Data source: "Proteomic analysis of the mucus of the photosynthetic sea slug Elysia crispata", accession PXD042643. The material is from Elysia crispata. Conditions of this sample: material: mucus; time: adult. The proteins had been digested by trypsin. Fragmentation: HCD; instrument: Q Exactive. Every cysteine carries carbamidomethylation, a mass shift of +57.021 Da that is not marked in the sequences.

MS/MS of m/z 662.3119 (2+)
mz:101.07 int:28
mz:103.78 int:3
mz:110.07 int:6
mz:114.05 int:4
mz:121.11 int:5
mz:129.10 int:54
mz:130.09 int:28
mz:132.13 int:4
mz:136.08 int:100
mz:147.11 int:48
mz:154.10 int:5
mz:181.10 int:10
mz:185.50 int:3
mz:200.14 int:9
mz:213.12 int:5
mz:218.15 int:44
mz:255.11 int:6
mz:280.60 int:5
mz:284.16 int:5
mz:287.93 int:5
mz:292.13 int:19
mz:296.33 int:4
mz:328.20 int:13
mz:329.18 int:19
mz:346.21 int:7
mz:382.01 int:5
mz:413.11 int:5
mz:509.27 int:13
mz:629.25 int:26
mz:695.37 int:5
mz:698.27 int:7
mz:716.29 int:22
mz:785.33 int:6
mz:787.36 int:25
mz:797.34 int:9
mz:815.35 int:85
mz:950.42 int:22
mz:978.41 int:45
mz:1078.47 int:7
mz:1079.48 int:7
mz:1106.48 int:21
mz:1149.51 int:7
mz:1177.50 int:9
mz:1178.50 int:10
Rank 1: [Acetyl]-ADREDSVYQAK
Est. probability: 99%
Chemical formula: C55H86N16O22 | Monoisotopic mass: 1322.6103 Da | Precursor mass error: -0.8 ppm | Matched intensity: 88% | Bond coverage: 7 of 10 | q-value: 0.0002 | Protein: 14-3-3 protein epsilon (RRG08_027226, A0AAE1DMM1) | Location: 2-12 | Protein's organism: Elysia crispata | Neutral mass: 1322.609 Da | Residues the ladder does not order: D2-D5
Peaks accounted for: {"y1": 147.11, "y2": 218.15, "y3": 346.21, "y4": 509.27, "y6": 695.37, "b1": 114.05, "b5": 629.25, "b6": 716.29, "b7": 815.35, "b8": 978.41, "b9": 1106.48, "b10": 1177.50, "y1-H2O": 129.10, "y1-NH3": 130.09, "y2-H2O": 200.14, "y3-H2O": 328.20, "y3-NH3": 329.18, "b6-H2O": 698.27, "b7-H2O": 797.34, "a7": 787.36, "a8": 950.42, "a10": 1149.51, "int. YQ": 292.13, "imm Q": 101.07, "imm Y": 136.08, "b10 iso1": 1178.50}